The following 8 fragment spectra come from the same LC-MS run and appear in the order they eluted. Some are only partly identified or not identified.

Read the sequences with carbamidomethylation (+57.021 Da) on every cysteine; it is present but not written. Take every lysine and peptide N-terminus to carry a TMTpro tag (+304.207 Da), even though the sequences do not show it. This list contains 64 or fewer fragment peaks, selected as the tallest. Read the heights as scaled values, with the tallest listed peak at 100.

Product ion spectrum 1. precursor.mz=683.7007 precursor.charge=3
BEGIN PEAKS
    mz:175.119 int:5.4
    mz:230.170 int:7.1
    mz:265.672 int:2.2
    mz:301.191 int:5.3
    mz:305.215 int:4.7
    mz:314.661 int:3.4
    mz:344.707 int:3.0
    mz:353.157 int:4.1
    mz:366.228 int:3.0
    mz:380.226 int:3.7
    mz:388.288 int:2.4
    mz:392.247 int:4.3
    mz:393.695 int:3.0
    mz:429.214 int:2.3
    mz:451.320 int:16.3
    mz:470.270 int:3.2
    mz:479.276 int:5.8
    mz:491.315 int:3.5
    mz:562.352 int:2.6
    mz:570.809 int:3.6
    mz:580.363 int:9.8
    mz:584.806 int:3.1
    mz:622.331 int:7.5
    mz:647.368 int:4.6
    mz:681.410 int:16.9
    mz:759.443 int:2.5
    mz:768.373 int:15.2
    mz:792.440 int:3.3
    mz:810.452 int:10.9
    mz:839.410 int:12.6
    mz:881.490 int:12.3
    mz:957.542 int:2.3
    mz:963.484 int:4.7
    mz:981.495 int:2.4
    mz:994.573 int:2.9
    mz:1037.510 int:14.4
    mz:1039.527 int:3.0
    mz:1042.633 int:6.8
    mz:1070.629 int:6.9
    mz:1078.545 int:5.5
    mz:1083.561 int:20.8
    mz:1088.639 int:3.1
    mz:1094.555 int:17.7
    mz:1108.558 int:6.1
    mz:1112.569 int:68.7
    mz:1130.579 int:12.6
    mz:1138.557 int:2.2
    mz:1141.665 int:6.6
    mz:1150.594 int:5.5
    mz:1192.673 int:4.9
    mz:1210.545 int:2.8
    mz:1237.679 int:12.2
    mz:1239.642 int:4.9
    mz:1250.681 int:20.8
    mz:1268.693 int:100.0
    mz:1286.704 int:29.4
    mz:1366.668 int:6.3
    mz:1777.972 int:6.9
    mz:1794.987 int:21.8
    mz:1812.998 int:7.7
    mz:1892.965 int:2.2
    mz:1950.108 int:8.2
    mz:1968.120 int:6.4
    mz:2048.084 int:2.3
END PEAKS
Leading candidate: RS[Phospho]ASAPTLAETEK
Confidence: confident
Not ruled out: none in contention
Theoretical neutral mass: 2048.0800 Da; Explained intensity: 30%; Measured neutral mass: 2048.080 Da; Order taken from the database: R1-S2, A3-S4, P6-T7
Fragment annotation:
m/z 265.672: b2-98^2
m/z 301.191: b3-98^2
m/z 305.215: whole tag
m/z 314.661: b2^2
m/z 344.707: b4-98^2
m/z 380.226: b5-98^2
m/z 393.695: b4^2
m/z 429.214: b5^2
m/z 451.320: y1
m/z 479.276: b7-98^2
m/z 562.352: y2-18
m/z 580.363: y2
m/z 584.806: b8^2
m/z 681.410: y3
m/z 759.443: b5-98
m/z 768.373: b4-18
m/z 792.440: y4-18
m/z 810.452: y4
m/z 839.410: b5-18
m/z 881.490: y5
m/z 957.542: b7-98
m/z 994.573: y6
m/z 1037.510: b7-18
m/z 1070.629: b8-98
m/z 1141.665: b9-98
m/z 1150.594: b8-18
m/z 1192.673: y8
m/z 1239.642: b9

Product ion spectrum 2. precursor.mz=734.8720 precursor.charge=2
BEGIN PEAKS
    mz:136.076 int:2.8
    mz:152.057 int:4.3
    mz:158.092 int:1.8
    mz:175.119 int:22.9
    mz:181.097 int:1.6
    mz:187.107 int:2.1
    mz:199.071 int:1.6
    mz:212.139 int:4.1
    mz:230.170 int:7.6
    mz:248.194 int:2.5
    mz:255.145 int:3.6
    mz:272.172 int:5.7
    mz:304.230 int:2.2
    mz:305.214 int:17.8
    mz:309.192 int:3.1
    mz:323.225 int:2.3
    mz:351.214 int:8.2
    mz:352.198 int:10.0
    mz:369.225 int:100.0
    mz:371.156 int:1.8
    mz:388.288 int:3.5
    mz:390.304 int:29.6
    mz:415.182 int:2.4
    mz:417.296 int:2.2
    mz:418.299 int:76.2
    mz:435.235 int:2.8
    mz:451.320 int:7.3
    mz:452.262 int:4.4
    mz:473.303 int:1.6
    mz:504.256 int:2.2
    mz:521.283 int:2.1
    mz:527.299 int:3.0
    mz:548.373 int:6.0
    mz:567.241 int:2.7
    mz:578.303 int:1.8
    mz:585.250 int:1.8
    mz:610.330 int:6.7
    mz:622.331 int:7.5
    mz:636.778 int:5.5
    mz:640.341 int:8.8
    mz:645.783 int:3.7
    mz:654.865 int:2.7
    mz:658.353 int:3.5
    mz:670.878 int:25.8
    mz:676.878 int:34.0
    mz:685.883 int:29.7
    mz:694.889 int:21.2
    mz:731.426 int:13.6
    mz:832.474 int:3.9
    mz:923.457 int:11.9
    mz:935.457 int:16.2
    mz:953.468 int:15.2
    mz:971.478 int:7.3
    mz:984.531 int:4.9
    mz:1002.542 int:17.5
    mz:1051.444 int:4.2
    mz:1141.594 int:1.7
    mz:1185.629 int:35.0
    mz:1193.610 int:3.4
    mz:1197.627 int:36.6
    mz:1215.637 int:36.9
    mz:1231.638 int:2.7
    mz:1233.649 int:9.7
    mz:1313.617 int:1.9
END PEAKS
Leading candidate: IPTDTST[Phospho]PPR
Confidence: fairly confident
Not ruled out: none in contention
Theoretical neutral mass: 1467.7295 Da; Explained intensity: 52%; Measured neutral mass: 1467.729 Da; Order taken from the database: P2-D4, S6-T7
Fragment annotation:
m/z 158.092: y1-17
m/z 175.119: y1
m/z 255.145: y2-17
m/z 272.172: y2
m/z 305.214: whole tag
m/z 351.214: y3-18
m/z 352.198: y3-17
m/z 369.225: y3
m/z 390.304: a1
m/z 415.182: internal PTDT
m/z 418.299: b1
m/z 452.262: y4-98
m/z 640.341: y6-98
m/z 685.883: precursor-98^2
m/z 731.426: b4
m/z 832.474: b5
m/z 953.468: y9-98
m/z 1002.542: b7-98
m/z 1051.444: y9

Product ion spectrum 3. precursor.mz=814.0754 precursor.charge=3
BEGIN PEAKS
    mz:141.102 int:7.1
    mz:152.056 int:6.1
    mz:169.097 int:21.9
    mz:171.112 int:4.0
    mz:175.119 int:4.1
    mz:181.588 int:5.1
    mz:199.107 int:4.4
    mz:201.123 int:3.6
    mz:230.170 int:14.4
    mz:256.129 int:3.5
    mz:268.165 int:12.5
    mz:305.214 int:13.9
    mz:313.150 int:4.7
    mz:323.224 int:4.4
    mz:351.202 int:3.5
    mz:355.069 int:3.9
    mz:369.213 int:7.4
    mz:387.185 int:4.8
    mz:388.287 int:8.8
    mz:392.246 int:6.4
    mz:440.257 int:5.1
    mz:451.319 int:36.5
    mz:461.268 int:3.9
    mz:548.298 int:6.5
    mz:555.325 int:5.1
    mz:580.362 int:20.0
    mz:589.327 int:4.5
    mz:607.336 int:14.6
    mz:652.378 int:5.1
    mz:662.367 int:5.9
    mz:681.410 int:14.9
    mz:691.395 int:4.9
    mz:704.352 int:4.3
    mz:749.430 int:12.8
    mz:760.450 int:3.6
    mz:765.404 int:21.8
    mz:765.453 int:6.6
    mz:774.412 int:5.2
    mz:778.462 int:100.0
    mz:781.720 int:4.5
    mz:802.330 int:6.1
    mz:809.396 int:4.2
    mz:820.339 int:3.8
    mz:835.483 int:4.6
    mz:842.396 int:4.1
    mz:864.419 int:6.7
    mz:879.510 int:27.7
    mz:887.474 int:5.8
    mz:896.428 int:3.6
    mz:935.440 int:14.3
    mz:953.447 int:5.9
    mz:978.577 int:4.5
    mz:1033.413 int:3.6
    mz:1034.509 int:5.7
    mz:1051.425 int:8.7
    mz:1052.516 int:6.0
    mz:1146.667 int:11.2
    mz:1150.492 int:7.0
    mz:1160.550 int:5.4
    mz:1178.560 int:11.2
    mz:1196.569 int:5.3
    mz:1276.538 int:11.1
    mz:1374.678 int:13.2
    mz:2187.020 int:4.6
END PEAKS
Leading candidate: SSS[Phospho]SSSSGVGSPAVTPTEK
Confidence: tentative
Not ruled out: SS[Phospho]SSSSSGVGSPAVTPTEK [doubtful]; SSSS[Phospho]SSSGVGSPAVTPTEK [doubtful]; SSSSS[Phospho]SSGVGSPAVTPTEK [doubtful]
Measured neutral mass: 2439.204 Da
Fragment annotation for the leading candidate:
m/z 141.102: internal PA-28
m/z 169.097: internal PA
m/z 171.112: internal AV
m/z 199.107: internal TP
m/z 201.123: internal VT
m/z 256.129: internal SPA
m/z 268.165: internal PAV
m/z 305.214: whole tag
m/z 313.150: internal GSPA
m/z 369.213: internal PAVT
m/z 392.246: b1
m/z 440.257: y5^2
m/z 451.319: y1
m/z 461.268: b2-18
m/z 548.298: b3-98
m/z 580.362: y2
m/z 681.410: y3
m/z 760.450: y4-18
m/z 778.462: y4
m/z 802.330: b5-18
m/z 809.396: b6-98
m/z 820.339: b5
m/z 879.510: y5
m/z 896.428: b7-98
m/z 953.447: b8-98
m/z 978.577: y6
m/z 1033.413: b8-18
m/z 1051.425: b8
m/z 1052.516: b9-98
m/z 1146.667: y8
m/z 1150.492: b9
m/z 1196.569: b11-98
m/z 1276.538: b11-18

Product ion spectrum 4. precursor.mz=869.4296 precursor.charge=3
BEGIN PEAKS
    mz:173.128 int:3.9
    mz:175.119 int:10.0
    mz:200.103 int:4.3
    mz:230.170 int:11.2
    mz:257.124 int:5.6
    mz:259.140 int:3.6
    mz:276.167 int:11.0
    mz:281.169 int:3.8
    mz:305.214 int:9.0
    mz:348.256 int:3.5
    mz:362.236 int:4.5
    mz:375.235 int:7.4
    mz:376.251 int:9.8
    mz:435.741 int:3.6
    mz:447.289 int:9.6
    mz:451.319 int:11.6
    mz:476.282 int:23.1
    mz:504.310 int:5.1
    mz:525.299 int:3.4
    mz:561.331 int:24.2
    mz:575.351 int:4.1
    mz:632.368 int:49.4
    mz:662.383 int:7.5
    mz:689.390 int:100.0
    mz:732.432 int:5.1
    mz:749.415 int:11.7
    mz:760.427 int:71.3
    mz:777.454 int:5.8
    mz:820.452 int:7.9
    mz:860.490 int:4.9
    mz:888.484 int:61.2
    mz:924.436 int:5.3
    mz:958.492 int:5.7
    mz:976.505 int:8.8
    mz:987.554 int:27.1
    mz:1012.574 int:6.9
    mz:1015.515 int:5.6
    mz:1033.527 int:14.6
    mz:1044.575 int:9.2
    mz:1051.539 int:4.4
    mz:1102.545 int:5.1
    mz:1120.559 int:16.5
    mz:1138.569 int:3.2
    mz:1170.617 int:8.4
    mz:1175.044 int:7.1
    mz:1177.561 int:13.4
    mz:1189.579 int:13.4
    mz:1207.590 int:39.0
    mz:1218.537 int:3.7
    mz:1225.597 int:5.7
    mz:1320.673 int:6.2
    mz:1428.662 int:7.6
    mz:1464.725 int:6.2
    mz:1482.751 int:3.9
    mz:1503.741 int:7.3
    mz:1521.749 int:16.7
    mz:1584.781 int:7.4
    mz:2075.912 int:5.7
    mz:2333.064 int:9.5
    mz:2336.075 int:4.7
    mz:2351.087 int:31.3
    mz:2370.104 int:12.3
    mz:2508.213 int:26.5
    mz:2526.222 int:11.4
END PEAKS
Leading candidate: AAGGAGAQVGGSISSGSS[Phospho]ASSVTVTR
Confidence: tentative
Not ruled out: AAGGAGAQVGGSISSGS[Phospho]SASSVTVTR [doubtful]; AAGGAGAQVGGSISS[Phospho]GSSASSVTVTR [doubtful]
Measured neutral mass: 2605.267 Da
Fragment annotation for the leading candidate:
m/z 175.119: y1
m/z 200.103: internal AQ
m/z 257.124: internal GAQ
m/z 259.140: y2-17
m/z 276.167: y2
m/z 305.214: whole tag
m/z 348.256: a1
m/z 375.235: y3
m/z 376.251: b1
m/z 447.289: b2
m/z 476.282: y4
m/z 504.310: b3
m/z 561.331: b4
m/z 575.351: y5
m/z 632.368: b5
m/z 662.383: y6
m/z 689.390: b6
m/z 732.432: a7
m/z 749.415: y7
m/z 760.427: b7
m/z 820.452: y8
m/z 860.490: a8
m/z 888.484: b8
m/z 976.505: y10-98
m/z 987.554: b9
m/z 1033.527: y11-98
m/z 1044.575: b10
m/z 1120.559: y12-98
m/z 1170.617: b12-18
m/z 1207.590: y13-98
m/z 1218.537: y12
m/z 1320.673: y14-98
m/z 1464.725: y16-98
m/z 1521.749: y17-98

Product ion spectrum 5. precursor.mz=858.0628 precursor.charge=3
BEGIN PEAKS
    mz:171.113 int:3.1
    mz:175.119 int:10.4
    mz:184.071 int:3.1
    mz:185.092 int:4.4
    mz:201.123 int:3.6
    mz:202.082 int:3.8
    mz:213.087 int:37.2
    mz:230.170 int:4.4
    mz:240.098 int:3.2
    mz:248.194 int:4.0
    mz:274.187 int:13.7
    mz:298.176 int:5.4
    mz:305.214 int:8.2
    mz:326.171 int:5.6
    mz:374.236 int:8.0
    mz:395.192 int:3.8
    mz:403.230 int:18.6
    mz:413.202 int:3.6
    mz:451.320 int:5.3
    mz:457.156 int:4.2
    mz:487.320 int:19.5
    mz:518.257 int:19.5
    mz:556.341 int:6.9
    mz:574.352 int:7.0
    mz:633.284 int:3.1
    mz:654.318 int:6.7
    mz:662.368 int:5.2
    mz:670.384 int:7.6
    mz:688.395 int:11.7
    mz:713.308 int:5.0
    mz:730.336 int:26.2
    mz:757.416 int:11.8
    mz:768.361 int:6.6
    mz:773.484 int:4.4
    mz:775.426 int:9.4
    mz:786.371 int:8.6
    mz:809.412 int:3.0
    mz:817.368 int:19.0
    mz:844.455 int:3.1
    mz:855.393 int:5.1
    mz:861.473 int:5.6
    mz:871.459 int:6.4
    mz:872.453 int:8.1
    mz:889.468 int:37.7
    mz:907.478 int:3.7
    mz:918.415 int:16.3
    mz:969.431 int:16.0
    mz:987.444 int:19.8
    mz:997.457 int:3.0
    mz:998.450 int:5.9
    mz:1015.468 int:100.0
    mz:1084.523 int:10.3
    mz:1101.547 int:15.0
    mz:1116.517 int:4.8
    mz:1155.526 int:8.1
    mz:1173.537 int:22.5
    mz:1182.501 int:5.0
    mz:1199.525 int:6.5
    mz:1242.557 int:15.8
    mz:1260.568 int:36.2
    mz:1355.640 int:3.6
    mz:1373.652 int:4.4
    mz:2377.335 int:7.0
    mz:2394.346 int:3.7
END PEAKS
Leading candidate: S[Phospho]LSNSNPDISGTPTSPDDEVR
Confidence: confident
Not ruled out: none in contention
Theoretical neutral mass: 2571.1662 Da; Explained intensity: 83%; Measured neutral mass: 2571.167 Da; Order taken from the database: S1-N4, S5-N6, P7-D8
Fragment annotation:
m/z 175.119: y1
m/z 184.071: internal SN-18
m/z 185.092: internal SP
m/z 201.123: internal LS
m/z 202.082: internal SN
m/z 213.087: internal PD
m/z 274.187: y2
m/z 305.214: whole tag
m/z 326.171: internal PDI
m/z 403.230: y3
m/z 413.202: internal PDIS
m/z 457.156: internal PDDE
m/z 487.320: b2-98
m/z 518.257: y4
m/z 574.352: b3-98
m/z 633.284: y5
m/z 654.318: b3-18
m/z 688.395: b4-98
m/z 713.308: y6-17
m/z 730.336: y6
m/z 768.361: b4-18
m/z 775.426: b5-98
m/z 786.371: b4
m/z 817.368: y7
m/z 855.393: b5-18
m/z 889.468: b6-98
m/z 918.415: y8
m/z 969.431: b6-18
m/z 987.444: b6
m/z 997.457: y9-18
m/z 998.450: y9-17
m/z 1015.468: y9
m/z 1101.547: b8-98
m/z 1116.517: y10
m/z 1155.526: y11-18
m/z 1173.537: y11
m/z 1182.501: b8-17
m/z 1199.525: b8
m/z 1242.557: y12-18
m/z 1260.568: y12
m/z 1355.640: y13-18
m/z 1373.652: y13

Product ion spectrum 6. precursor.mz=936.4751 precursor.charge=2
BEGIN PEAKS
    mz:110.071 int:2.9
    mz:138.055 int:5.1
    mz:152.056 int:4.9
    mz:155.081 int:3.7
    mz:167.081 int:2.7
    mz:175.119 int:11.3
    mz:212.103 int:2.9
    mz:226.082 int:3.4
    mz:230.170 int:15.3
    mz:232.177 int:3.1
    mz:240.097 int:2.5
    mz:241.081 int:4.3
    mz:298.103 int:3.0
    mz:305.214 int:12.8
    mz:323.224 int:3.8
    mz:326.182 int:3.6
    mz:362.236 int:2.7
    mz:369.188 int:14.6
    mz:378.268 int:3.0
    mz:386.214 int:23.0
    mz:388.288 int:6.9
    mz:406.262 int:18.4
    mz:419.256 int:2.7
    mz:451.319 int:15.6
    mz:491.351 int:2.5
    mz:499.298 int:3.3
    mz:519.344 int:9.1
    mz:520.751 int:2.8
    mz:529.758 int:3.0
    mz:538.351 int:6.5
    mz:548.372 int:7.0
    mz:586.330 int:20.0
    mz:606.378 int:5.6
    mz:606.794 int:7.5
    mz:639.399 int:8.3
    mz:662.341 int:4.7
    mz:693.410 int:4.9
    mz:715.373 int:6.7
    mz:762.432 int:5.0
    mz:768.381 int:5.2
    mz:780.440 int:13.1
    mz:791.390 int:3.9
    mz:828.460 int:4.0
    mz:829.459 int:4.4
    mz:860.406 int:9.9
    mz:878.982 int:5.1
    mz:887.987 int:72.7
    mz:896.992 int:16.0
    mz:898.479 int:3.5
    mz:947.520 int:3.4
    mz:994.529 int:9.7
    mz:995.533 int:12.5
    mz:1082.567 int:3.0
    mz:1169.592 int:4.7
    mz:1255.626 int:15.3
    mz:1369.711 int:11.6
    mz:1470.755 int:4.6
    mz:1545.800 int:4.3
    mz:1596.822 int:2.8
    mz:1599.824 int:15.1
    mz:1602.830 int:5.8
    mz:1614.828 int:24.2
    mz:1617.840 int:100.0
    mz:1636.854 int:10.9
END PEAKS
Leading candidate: TISSSPS[Phospho]IESLPGGR
Confidence: leaning
Not ruled out: TISSS[Phospho]PSIESLPGGR [doubtful]
Measured neutral mass: 1870.936 Da
Fragment annotation for the leading candidate:
m/z 175.119: y1
m/z 212.103: internal PGG
m/z 305.214: whole tag
m/z 369.188: y4-17
m/z 378.268: a1
m/z 386.214: y4
m/z 406.262: b1
m/z 491.351: a2
m/z 499.298: y5
m/z 519.344: b2
m/z 586.330: y6
m/z 606.378: b3
m/z 693.410: b4
m/z 715.373: y7
m/z 762.432: b5-18
m/z 780.440: b5
m/z 828.460: y8
m/z 994.529: y10-98
m/z 1255.626: y13-98

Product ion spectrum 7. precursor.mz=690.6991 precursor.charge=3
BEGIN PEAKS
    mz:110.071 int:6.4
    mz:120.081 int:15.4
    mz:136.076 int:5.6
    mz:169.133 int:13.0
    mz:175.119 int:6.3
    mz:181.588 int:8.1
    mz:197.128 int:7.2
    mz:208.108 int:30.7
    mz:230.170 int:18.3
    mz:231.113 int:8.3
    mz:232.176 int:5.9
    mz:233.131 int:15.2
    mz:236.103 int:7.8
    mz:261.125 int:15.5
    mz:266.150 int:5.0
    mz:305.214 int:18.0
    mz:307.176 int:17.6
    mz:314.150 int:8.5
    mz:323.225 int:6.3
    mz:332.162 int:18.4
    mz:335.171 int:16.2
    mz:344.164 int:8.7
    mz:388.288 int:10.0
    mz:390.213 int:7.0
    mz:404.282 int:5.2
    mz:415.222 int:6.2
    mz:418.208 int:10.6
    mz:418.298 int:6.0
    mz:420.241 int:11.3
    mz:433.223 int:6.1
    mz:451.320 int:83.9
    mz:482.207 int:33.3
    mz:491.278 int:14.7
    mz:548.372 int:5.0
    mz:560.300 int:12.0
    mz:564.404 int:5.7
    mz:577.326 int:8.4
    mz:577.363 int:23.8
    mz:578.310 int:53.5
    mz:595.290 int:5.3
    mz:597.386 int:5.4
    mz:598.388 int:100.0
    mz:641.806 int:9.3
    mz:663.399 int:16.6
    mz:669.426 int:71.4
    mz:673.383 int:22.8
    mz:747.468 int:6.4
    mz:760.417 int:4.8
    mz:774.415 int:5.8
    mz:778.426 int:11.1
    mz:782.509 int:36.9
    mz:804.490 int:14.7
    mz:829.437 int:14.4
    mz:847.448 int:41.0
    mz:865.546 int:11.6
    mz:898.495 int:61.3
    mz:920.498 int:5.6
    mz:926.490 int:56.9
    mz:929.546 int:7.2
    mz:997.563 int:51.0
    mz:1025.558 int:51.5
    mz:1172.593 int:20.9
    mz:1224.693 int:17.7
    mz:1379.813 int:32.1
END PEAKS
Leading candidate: DASLSS[Phospho]PVM[Oxidation]LAFK
Confidence: fairly confident
Not ruled out: none in contention
Theoretical neutral mass: 2069.0765 Da; Explained intensity: 44%; Measured neutral mass: 2069.075 Da; Order taken from the database: L4-S5, S6-V8
Fragment annotation:
m/z 120.081: imm(F)
m/z 305.214: whole tag
m/z 332.162: internal M[Oxidation]LA
m/z 344.164: internal PVM[Oxidation]
m/z 420.241: b1
m/z 451.320: y1
m/z 491.278: b2
m/z 560.300: b3-18
m/z 578.310: b3
m/z 598.388: y2
m/z 669.426: y3
m/z 673.383: b4-18
m/z 760.417: b5-18
m/z 778.426: b5
m/z 782.509: y4
m/z 847.448: b6-98
m/z 865.546: y5-64
m/z 929.546: y5

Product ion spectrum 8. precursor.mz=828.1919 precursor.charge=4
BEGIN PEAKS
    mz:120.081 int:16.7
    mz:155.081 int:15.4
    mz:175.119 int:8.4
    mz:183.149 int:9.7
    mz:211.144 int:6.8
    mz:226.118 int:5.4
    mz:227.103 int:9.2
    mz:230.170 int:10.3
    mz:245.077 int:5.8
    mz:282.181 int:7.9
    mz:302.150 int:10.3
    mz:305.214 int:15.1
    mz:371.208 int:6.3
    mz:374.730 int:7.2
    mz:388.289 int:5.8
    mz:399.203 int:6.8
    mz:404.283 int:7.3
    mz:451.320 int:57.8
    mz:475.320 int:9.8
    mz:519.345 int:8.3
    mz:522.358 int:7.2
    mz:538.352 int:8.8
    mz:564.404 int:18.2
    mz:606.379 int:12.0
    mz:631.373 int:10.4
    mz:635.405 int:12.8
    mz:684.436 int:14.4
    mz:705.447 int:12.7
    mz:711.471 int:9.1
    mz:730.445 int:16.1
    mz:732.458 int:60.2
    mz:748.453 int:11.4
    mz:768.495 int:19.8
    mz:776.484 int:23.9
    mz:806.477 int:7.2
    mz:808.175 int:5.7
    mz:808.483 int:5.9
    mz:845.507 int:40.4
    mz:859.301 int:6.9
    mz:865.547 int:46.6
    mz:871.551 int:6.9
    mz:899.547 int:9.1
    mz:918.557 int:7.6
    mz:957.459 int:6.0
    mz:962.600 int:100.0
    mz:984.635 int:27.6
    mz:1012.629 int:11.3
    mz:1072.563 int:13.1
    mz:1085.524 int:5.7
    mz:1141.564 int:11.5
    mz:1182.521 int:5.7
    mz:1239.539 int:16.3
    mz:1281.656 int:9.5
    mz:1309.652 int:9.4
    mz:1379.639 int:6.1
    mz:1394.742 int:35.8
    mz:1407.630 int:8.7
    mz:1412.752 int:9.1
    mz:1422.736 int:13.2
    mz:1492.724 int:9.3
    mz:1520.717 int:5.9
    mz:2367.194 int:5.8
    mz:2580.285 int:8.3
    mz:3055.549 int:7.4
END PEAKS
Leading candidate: VAS[Phospho]SVEQLNIIEDEVSQPLAAPPSK
Confidence: tentative
Not ruled out: VASS[Phospho]VEQLNIIEDEVSQPLAAPPSK [tentative]
Measured neutral mass: 3308.738 Da
Fragment annotation for the leading candidate:
m/z 282.181: internal PLA
m/z 305.214: whole tag
m/z 404.283: b1
m/z 451.320: y1
m/z 475.320: b2
m/z 538.352: y2
m/z 631.373: b4-98
m/z 635.405: y3
m/z 730.445: b5-98
m/z 732.458: y4
m/z 957.459: b6
m/z 1085.524: b7

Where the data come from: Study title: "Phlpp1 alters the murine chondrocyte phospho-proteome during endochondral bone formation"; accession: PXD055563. Taxonomy: Mus musculus. Sample conditions: material: chondrocytes; extract: phosphopeptide enriched (Fe-NTA); fraction: 05. enzyme=trypsin. The instrument used was Orbitrap Fusion Lumos.